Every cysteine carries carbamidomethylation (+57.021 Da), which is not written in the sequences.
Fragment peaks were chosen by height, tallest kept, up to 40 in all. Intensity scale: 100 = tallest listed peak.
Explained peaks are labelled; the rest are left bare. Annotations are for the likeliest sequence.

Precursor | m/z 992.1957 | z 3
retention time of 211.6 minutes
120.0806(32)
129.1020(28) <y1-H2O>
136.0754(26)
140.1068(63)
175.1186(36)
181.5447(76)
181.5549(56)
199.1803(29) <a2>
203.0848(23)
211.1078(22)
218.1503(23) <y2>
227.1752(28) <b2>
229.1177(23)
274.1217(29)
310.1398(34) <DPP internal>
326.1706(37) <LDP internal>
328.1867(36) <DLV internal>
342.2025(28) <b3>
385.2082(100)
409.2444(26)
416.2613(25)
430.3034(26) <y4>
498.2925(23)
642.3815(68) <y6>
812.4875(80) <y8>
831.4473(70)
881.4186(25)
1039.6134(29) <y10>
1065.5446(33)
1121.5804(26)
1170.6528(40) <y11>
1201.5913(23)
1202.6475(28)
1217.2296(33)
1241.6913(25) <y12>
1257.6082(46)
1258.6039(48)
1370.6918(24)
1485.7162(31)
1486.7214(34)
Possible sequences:
1) LLDPPDPLGKDWCLLAMNLGLPDLVAK (90%)
Mods: only the fixed ones | Monoisotopic mass: 2973.5708 Da | Cleavages seen: 9 of 26 | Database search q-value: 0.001 | Source protein: Death-associated protein kinase 1 (DAPK1, P53355) | Residues: 1316-1342 | Organism: Homo sapiens | Order not fixed by the main ion series: P4-L15, N18-L19, G20-L21, P22-D23, L24-V25, A26-K27

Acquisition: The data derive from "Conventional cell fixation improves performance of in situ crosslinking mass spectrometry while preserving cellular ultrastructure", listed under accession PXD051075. Species listed for the study: Escherichia coli and Homo sapiens. Sample details: strain: A549; material: cells; treatment: no fixation; dose: 1 mM labeling reagent; time: 30 min labeling; medium: Ham's F-12K with 10% FBS. Proteins were cut into peptides with trypsin. The mass spectrometer used was Orbitrap Eclipse, with HCD as the fragmentation method.